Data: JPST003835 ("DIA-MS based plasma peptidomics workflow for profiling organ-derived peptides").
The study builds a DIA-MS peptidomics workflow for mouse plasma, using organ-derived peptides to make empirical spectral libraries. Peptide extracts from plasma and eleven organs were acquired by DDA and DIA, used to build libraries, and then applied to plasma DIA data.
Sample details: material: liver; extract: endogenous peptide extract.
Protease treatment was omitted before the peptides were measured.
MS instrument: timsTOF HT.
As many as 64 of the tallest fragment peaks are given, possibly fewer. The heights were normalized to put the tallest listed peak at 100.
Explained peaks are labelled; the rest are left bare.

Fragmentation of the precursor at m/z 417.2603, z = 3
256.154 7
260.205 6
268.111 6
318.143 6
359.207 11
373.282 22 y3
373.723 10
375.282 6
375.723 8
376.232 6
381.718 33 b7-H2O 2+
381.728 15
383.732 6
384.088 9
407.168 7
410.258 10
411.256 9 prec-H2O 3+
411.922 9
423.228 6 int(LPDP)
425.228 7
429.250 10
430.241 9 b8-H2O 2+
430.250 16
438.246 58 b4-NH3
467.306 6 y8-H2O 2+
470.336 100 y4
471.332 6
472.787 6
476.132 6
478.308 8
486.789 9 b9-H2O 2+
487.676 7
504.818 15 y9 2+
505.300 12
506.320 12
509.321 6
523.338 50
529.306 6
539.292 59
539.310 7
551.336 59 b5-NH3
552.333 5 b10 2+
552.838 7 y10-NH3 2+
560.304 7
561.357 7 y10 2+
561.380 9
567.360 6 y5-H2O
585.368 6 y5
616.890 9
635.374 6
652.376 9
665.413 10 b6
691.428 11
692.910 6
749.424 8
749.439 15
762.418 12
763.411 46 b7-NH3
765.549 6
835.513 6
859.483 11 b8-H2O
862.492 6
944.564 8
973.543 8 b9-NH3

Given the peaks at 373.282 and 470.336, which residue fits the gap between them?
Gap of 97.054 observed, consistent with residue mass 97.053 for proline (P).

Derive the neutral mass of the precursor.
Multiplying (m/z − 1.00728) by 3 gives a neutral mass of 1248.759 Da.

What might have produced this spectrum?
QLGRLPDPLLK, 99%

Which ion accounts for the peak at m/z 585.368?
The peak at m/z 585.368 is y5: the last 5 residues (DPLLK), charge 1+.

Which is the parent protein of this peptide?
Lysosomal acid lipase/cholesteryl ester hydrolase (Lipa, Q9Z0M5), residues 213 to 223.

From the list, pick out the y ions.
y3, y4, y5, y9 and y10.

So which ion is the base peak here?
What appears at m/z 470.336 is y4, namely the last 4 residues (PLLK), charge 1+.